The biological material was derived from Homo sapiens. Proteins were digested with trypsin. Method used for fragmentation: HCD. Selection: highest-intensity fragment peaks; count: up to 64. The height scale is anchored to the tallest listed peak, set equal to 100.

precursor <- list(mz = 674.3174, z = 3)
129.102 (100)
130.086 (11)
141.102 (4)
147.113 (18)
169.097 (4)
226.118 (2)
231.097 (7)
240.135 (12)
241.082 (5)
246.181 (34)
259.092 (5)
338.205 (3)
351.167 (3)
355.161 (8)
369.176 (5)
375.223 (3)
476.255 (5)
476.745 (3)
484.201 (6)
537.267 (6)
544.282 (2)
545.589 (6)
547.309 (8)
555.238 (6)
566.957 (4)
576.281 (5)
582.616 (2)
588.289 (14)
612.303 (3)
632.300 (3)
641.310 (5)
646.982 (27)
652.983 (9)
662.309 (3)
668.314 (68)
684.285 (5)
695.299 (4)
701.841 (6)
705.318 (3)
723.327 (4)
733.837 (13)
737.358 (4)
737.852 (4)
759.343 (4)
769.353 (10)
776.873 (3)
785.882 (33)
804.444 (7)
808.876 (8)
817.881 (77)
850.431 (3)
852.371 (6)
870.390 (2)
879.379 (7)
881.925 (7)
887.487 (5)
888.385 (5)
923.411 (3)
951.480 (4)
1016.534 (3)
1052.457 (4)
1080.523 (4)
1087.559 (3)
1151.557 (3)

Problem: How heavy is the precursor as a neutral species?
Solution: Neutral mass = 3 × (m/z − 1.00728) = 2019.930 Da.

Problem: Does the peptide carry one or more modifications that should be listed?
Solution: Yes. Mods: oxidation on M11.

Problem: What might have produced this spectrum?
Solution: EEKPAGEEAEM[Oxidation]EKATEVK
Estimated probability: 99%
Alternatives: none found

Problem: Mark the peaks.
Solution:
y1	147.113
y2	246.181
y3	375.223
y5	547.309
y6^2	338.205
y7	804.444
y8	951.480
y9	1080.523
y10	1151.557
y10^2	576.281
y13^2	733.837
y14^2	769.353
y15^2	817.881
y15^3	545.589
y16^2	881.925
y16^3	588.289
b2	259.092
b6	612.303
b8	870.390
b16^2	888.385
y1-H2O	129.102
y1-NH3	130.086
y8-CH4SO	887.487
y10-CH4SO	1087.559
y10-CH4SO^2	544.282
y13-CH4SO^2	701.841
y14-CH4SO^2	737.358
y15-CH4SO^2	785.882
y15-H2O^2	808.876
b2-H2O	241.082
b3-H2O	369.176
b5-H2O	537.267
b7-H2O	723.327
b8-H2O	852.371
b9-H2O	923.411
b10-H2O	1052.457
b16-H2O^2	879.379
a2	231.097
precursor-CH4SO^3	652.983
precursor-H2O^3	668.314
int. PA-CO	141.102
int. PA	169.097
int. PAG	226.118
int. PAGE	355.161
int. PAGEE	484.201
int. PAGEEA	555.238